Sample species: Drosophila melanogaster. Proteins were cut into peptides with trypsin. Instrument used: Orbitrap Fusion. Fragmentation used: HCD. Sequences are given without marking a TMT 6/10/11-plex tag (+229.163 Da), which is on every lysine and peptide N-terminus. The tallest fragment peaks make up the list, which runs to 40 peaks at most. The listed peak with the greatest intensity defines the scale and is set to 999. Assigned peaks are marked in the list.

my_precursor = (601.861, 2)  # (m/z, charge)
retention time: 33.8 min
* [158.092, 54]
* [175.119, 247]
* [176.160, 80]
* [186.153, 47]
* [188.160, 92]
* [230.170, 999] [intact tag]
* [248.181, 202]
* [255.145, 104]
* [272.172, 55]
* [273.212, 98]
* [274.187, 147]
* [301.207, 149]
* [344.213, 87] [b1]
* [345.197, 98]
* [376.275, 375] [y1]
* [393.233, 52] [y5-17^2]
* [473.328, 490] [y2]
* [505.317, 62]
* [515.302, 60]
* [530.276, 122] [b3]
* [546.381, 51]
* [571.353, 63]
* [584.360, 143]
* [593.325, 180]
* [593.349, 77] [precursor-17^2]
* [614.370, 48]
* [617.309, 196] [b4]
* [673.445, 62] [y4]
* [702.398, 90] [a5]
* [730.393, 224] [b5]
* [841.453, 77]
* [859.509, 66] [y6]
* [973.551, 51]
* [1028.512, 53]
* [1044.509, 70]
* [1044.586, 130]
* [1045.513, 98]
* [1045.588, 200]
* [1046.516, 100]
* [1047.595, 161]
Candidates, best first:
1. NGESLPK (near certain)
Calculated monoisotopic mass: 1201.7072 Da | Cleavages seen: 5 of 6 | Observed mass: 1201.707 Da